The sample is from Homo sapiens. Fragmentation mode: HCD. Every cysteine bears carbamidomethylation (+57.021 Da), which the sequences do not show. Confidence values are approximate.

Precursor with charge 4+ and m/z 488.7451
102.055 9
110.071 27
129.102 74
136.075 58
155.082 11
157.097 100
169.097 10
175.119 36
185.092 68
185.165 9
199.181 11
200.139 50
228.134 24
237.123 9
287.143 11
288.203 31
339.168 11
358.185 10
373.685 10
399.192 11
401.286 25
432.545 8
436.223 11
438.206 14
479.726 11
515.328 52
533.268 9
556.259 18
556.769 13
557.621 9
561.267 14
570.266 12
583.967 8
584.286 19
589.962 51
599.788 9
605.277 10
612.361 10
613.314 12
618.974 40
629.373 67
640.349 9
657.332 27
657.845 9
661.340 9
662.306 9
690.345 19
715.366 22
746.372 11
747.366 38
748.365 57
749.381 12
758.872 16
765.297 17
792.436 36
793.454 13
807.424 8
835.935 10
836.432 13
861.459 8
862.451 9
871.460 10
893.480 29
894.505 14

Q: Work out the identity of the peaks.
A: 175.119 = y1 | 288.203 = y2 | 401.286 = y3 | 515.328 = y4 | 629.373 = y5 | 792.436 = y6 | 893.480 = y7 | 690.345 = y12^2 | 758.872 = y13^2 | 557.621 = y15^3 | 589.962 = y16^3 | 618.974 = y17^3 | 185.092 = b2 | 339.168 = b4 | 436.223 = b5 | 287.143 = b6^2 | 662.306 = b13^2 | 157.097 = a2 | 155.082 = int. PG | 200.139 = int. NI-CO | 228.134 = int. NI | 102.055 = imm. E | 110.071 = imm. H | 136.075 = imm. Y

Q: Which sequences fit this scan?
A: PSPGPHGGDKETYNNIIR - 0.99

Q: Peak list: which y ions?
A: y1, y2, y3, y4, y5, y6, y7, y12, y13, y15, y16 and y17.

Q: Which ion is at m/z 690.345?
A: You are looking at y12^2 at m/z 690.345, which corresponds to the last 12 residues (GGDKETYNNIIR), charge 2+.

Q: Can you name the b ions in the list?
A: b2, b4, b5, b6 and b13.

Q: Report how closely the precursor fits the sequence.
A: Calculation gives m/z 488.7460, hence an error of -1.8 ppm.